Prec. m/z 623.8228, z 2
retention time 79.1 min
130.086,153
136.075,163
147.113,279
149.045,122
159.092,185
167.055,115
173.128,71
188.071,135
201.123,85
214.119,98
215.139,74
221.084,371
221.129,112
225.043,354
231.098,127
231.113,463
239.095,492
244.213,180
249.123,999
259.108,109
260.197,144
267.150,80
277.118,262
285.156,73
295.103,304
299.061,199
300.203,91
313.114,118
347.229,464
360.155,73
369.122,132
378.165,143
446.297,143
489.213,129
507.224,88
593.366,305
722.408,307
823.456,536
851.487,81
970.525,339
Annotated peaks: 147.11 y1 +K | 260.20 y2 +L | 347.23 y3 +S | 446.30 y4 +V | 593.37 y5 +F | 722.41 y6 +E | 823.46 y7 +T | 970.53 y8 +F | 277.12 b2 +EF | 130.09 y1-NH3 | 259.11 b2-H2O | 507.22 b4-H2O | 249.12 a2 | 173.13 int. SL-CO | 201.12 int. SL | 231.10 int. TE | 360.16 int. FTE-H2O | 378.17 int. FTE
Ranking: {"EFFTEFVSLK": "99%"}
Molecular formula: C61H87N11O17
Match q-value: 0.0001
Taxon: Entamoeba histolytica

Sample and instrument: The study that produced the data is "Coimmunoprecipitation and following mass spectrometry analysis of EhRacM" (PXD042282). Sample origin: Entamoeba histolytica HM-1:IMSS. Recorded for this sample: strain: HM-1:IMSS; material: trophozoites; genotype: HA-EhRacM overexpression; treatment: DSP crosslinking; medium: BIS medium; extract: anti-HA co-immunoprecipitation eluate. The proteins underwent trypsin digestion. Acquisition instrument: Orbitrap Fusion Lumos.